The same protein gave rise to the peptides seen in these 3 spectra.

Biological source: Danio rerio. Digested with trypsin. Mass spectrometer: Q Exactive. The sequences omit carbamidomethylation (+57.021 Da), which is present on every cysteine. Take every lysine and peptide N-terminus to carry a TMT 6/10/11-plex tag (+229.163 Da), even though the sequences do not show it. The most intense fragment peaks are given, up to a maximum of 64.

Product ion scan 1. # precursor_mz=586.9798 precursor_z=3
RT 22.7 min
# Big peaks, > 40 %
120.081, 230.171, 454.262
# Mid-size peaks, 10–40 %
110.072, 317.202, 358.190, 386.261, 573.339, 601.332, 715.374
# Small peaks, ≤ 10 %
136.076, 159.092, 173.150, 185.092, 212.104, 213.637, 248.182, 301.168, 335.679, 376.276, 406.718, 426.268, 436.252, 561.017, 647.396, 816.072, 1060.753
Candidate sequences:
* SHFNPNWKPSS, confident
Assigned peaks:
ion	m/z
y4	647.396
b1	317.202
b2	454.262
b3	601.332
b3++	301.168
b4	715.374
b4++	358.190
b5++	406.718
b2-H2O	436.252
a2	426.268
a3	573.339
int. PS	185.092
int. NP	212.104
immonium H	110.072
immonium F	120.081
immonium W	159.092
cleaved tag	230.171

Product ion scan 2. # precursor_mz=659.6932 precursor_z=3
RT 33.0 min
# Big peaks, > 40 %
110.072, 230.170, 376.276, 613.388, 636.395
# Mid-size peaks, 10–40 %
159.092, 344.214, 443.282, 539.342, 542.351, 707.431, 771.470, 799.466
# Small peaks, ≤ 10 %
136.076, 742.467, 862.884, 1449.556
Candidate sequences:
* NVVAWHGNYAPYK, confident
Assigned peaks:
ion	m/z
y1	376.276
y2	539.342
y3	636.395
y4	707.431
b1	344.214
b2	443.282
b3	542.351
b4	613.388
b5	799.466
a5	771.470
immonium H	110.072
immonium Y	136.076
immonium W	159.092
cleaved tag	230.170

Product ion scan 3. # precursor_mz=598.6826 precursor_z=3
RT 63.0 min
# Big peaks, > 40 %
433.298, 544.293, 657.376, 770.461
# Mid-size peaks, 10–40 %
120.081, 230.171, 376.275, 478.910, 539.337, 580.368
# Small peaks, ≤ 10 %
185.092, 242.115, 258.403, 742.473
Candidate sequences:
* QGEILITTEFGK, confident
Assigned peaks:
ion	m/z
y1	376.275
y2	433.298
y3	580.368
b3	544.293
b4	657.376
b5	770.461
immonium F	120.081
cleaved tag	230.171

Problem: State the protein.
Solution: Homogentisate 1,2-dioxygenase (hgd, Q6P2V4).

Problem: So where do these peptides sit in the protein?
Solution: QGEILITTEFGK (160-171), NVVAWHGNYAPYK (264-276), SHFNPNWKPSS (432-442).

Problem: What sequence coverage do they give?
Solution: 36 of 443 residues; coverage 8%.